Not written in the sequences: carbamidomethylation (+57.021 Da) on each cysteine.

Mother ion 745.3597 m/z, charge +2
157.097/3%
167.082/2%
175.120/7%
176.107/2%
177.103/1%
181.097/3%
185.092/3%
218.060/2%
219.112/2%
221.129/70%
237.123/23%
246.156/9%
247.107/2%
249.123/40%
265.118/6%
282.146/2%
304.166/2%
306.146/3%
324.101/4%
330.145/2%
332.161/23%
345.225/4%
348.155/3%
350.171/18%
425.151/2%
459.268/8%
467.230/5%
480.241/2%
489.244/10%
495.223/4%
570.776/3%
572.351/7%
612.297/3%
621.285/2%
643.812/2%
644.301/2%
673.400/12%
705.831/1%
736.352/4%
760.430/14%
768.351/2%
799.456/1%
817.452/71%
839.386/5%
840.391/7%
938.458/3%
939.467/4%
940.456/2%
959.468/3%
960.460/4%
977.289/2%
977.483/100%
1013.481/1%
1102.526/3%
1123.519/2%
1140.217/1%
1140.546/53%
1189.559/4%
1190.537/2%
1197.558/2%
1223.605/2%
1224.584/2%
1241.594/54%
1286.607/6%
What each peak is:
175.120  y1
246.156  y2
345.225  y3
459.268  y4
572.351  y5
673.400  y6
760.430  y7
817.452  y8
977.483  y9
489.244  y9²⁺
1140.546  y10
570.776  y10²⁺
1241.594  y11
249.123  b2
350.171  b3
959.468  y9-H2O
960.460  y9-NH3
480.241  y9-H2O²⁺
1123.519  y10-NH3
612.297  y11-H2O²⁺
332.161  b3-H2O
495.223  b4-H2O
221.129  a2
736.352  precursor-H2O²⁺
218.060  internal-CG
237.123  internal-TY-CO
247.107  internal-TY-H2O
265.118  internal-TY
324.101  internal-YC
425.151  internal-TYC
Top hit: TFTYCGSTLNVAR
Certainty: high
Theoretical neutral mass: 1488.7031 Da
Error: +1.2 ppm
Explained intensity: 86%
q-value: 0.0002
Precursor neutral mass: 1488.705 Da
Order taken from the database: T1-F2

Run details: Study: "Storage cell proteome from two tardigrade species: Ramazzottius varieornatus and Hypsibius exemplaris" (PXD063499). Species listed for the study: Ramazzottius varieornatus and Hypsibius exemplaris. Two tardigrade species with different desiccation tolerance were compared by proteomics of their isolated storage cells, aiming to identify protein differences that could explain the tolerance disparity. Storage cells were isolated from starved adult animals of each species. Storage cells from 100 starved adults per replicate isolated in HBSS, filtered (35 µm), processed with iST kit (lysis, trypsin digestion); nanoLC C18 120 min gradient, Orbitrap Exploris 480 with FAIMS (CV -45/-60), DDA HCD. Sample details: material: storage cells; treatment: starved 48 h. Protease: trypsin. These are HCD spectra acquired on Orbitrap Exploris 480.